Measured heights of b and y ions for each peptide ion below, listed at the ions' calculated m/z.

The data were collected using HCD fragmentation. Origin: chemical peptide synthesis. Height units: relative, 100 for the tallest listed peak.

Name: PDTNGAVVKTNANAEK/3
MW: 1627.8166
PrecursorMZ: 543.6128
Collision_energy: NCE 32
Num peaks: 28
147.113 28 y1
213.087 49 b2
276.155 12 y2
314.135 17 b3
347.193 10 y3
428.178 2 b4
438.233 18 y8^2
461.235 11 y4
485.199 3 b5
487.767 12 y9^2
532.273 15 y5
537.301 9 y10^2
556.236 27 b6
572.820 7 y11^2
601.330 28 y12^2
641.823 2 b13^2
646.315 23 y6
655.305 25 b7
658.352 22 y13^2
708.876 67 y14^2
741.863 3 b15^2
747.363 79 y7
754.373 10 b8
766.389 100 y15^2
875.458 58 y8
974.527 38 y9
1073.595 19 y10
1201.654 3 y12

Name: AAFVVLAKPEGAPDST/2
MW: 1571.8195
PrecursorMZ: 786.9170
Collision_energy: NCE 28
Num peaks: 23
120.066 2 y1
143.081 4 b2
207.098 10 y2
290.150 90 b3
322.124 2 y3
389.218 82 b4
419.177 100 y4
488.287 49 b5
490.214 4 y5
547.236 3 y6
601.371 28 b6
672.408 18 b7
773.331 37 y8
800.503 1 b8
901.426 26 y9
972.463 34 y10
1026.598 2 b10
1083.620 2 b11
1085.547 37 y11
1154.657 20 b12
1184.616 32 y12
1283.684 6 y13
1366.737 3 b14

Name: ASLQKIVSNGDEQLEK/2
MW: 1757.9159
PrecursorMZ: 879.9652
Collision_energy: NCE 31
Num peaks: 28
147.113 15 y1
159.076 4 b2
272.160 8 b3
276.155 15 y2
389.239 15 y3
400.219 31 b4
471.274 8 b9^2
517.298 12 y4
528.314 21 b5
557.299 2 b11^2
621.820 4 b12^2
641.398 67 b6
646.341 27 y5
680.359 25 y12^2
740.466 29 b7
744.389 10 y13^2
800.931 4 y14^2
818.389 23 y7
827.499 8 b8
844.447 4 y15^2
932.432 23 y8
1019.464 92 y9
1113.590 4 b11
1118.532 100 y10
1231.616 75 y11
1242.632 4 b12
1359.711 29 y12
1370.691 2 b13

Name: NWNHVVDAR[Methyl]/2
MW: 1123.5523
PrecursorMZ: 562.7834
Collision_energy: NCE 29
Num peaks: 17
189.135 5 y1
260.172 100 y2
301.130 19 b2
355.701 13 y6^2
375.199 6 y3
412.722 24 y7^2
415.172 6 b3
474.267 20 y4
505.762 10 y8^2
552.231 13 b4
573.336 30 y5
651.300 11 b5
710.394 33 y6
750.368 4 b6
824.437 39 y7
865.395 29 b7
936.432 1 b8

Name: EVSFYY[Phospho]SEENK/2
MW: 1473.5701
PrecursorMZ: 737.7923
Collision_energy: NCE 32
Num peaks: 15
147.113 5 y1
229.118 26 b2
261.156 24 y2
316.150 9 b3
390.198 14 y3
463.219 1 b4
506.687 30 y7^2
519.241 11 y4
580.221 14 y8^2
606.273 43 y5
623.737 2 y9^2
849.303 83 y6
1012.366 100 y7
1159.434 28 y8
1246.466 58 y9

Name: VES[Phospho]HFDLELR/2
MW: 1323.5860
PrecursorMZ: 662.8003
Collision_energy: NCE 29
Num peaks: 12
175.119 49 y1
229.118 13 b2
288.203 100 y2
417.246 26 y3
465.246 59 y7^2
530.330 39 y4
548.745 31 y8^2
645.357 72 y5
792.425 82 y6
795.271 11 b6
929.484 22 y7
1037.398 12 b8

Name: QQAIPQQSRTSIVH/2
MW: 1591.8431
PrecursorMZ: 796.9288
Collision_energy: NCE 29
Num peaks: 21
156.077 30 y1
255.145 10 y2
257.124 14 b2
328.162 30 b3
441.246 9 b4
576.810 18 y10^2
613.318 1 b11^2
633.352 2 y11^2
668.870 2 y12^2
669.860 1 b12^2
712.410 1 y6
719.394 3 b13^2
732.900 2 y13^2
799.442 3 y7
927.501 3 y8
1055.559 2 y9
1152.612 100 y10
1265.696 6 y11
1336.733 10 y12
1338.712 5 b12
1437.781 11 b13

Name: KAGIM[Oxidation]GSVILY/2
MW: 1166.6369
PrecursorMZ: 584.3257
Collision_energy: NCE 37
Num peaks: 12
182.081 69 y1
257.161 2 b3
259.144 2 b5^2
295.165 36 y2
331.171 6 b7^2
370.245 9 b4
517.280 6 b5
574.302 4 b6
661.334 21 b7
760.402 100 b8
873.486 60 b9
986.570 6 b10

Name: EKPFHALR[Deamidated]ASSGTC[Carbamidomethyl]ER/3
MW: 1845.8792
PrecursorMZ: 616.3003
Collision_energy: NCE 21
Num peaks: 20
175.119 3 y1
258.145 3 b2
398.666 7 y7^2
412.227 3 b7^2
434.185 6 y8^2
490.769 20 b8^2
512.727 7 y9^2
526.288 30 b9^2
565.240 12 y4
569.269 3 y10^2
569.804 25 b10^2
604.788 15 y11^2
613.320 19 b11^2
622.261 31 y5
641.831 3 b12^2
692.354 3 b13^2
709.293 28 y6
795.378 100 y14^2
796.325 34 y7
867.362 28 y8